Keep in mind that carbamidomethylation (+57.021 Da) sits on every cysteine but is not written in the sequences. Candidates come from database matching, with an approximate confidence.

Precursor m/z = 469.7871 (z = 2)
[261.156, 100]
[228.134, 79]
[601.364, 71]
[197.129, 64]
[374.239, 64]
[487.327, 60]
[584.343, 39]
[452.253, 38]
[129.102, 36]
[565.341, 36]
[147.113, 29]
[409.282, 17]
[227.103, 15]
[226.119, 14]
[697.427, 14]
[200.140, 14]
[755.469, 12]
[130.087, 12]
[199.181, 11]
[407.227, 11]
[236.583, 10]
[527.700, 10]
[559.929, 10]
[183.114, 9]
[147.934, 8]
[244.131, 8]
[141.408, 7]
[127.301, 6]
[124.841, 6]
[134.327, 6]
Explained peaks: 129.102 (y1-H2O), 130.087 (y1-NH3), 147.113 (y1), 197.129 (a2), 200.140 (int LN-CO), 228.134 (int LN), 244.131 (y2-NH3), 261.156 (y2), 374.239 (y3), 452.253 (b4), 487.327 (y4), 565.341 (b5), 584.343 (y5-NH3), 601.364 (y5), 697.427 (y6-NH3)
Peptide candidates:
* [Gln->pyro-Glu]-QLLNLINK [0.99]
Mods: cyclisation to pyroglutamate on the N-terminus; Calculated mass: 937.5597 Da; Mass error: -0.0 ppm; Cleavages seen: 5 of 7; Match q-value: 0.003; Precursor neutral mass: 937.560 Da; Order taken from the database: Q1-L3

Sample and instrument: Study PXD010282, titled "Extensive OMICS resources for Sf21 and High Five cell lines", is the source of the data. The study covers Spodoptera frugiperda and Trichoplusia ni. The digest was prepared with trypsin. Note that fragments of known charge are reported as if singly charged.